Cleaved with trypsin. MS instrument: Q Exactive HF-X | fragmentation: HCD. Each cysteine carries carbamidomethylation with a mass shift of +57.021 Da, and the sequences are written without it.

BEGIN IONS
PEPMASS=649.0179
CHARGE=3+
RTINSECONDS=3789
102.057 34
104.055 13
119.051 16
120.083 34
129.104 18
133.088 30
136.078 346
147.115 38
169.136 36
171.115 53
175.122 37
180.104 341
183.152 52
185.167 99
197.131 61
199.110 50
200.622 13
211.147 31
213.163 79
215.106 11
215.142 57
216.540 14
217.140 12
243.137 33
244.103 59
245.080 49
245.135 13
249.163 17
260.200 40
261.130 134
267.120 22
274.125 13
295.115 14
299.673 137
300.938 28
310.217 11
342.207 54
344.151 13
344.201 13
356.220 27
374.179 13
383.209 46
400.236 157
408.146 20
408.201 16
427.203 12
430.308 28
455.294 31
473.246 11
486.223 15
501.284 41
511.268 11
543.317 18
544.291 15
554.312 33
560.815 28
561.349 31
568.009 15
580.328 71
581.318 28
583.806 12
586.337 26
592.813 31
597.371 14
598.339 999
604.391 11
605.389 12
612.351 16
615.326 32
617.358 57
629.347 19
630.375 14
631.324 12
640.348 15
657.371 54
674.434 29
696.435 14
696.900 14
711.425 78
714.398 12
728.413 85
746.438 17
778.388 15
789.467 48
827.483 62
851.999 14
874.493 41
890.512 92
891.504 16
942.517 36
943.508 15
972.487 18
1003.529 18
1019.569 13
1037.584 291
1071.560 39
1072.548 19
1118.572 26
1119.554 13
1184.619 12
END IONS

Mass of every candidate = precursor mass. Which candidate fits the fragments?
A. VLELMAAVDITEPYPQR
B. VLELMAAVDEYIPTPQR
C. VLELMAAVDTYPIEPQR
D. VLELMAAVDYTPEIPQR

Option B. b and y ions that find a matching peak: 11 for A, 17 for B, 11 for C and 11 for D.

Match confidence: 0.99
Peak assignments:
- 102.06: imm E
- 104.06: imm M
- 136.08: imm Y
- 171.12: internal AV
- 175.12: y(1)
- 183.15: internal IP-CO
- 185.17: a(2)
- 199.11: internal PT
- 200.62: y(3) 2+
- 211.15: internal IP
- 213.16: b(2)
- 215.11: internal VD
- 215.14: internal LE-CO
- 217.14: internal LM-CO
- 243.14: internal LE
- 245.08: internal DE
- 245.14: internal LM
- 274.13: internal MAA
- 299.67: y(5) 2+
- 342.21: b(3)
- 344.15: internal VDE
- 356.22: y(6) 2+
- 374.18: internal ELM
- 383.21: y(3)-NH3
- 400.24: y(3)
- 408.15: internal DEY
- 455.29: b(4)
- 501.28: y(4)
- 580.33: y(5)-H2O
- 581.32: y(5)-NH3
- 586.34: b(5)
- 598.34: y(5)
- 657.37: b(6)
- 711.43: y(6)
- 728.41: b(7)
- 827.48: b(8)
- 874.49: y(7)
- 942.52: b(9)
- 1003.53: y(8)
- 1071.56: b(10)
- 1118.57: y(9)